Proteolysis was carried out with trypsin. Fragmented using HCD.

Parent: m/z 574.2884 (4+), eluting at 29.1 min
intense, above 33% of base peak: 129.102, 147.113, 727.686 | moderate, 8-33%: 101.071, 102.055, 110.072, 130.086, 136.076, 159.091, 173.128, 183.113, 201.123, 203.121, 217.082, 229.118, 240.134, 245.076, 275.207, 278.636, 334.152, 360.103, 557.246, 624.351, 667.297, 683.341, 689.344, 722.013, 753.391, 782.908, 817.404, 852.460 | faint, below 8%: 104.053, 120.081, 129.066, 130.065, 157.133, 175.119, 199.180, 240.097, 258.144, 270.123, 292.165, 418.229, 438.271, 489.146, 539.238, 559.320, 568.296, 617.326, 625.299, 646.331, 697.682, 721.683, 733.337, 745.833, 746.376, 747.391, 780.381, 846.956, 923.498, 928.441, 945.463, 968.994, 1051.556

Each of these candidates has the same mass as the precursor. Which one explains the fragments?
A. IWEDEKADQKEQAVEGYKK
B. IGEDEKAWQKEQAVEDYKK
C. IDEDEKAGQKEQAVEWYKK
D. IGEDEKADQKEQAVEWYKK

C
Tally of matched b and y ions: 6 for A, 6 for B, 16 for C and 9 for D.

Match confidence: 99%
Assigned peaks:
  101.071 immonium Q
  102.055 immonium E
  129.066 internal AG
  129.102 y1-H2O
  130.086 y1-NH3
  136.076 immonium Y
  147.113 y1
  159.091 immonium W
  201.123 a2
  217.082 internal DE-CO
  229.118 b2
  240.134 internal EK-H2O
  245.076 internal DE
  258.144 internal EK
  275.207 y2
  292.165 internal YK
  360.103 internal DED
  438.271 y3
  489.146 internal DEDE
  624.351 y4
  646.331 y16^3
  689.344 y17^3
  727.686 y18^3
  747.391 y12^2
  753.391 y5
  782.908 y13^2
  846.956 y14^2
  852.460 y6
  923.498 y7
  968.994 y16^2
  1051.556 y8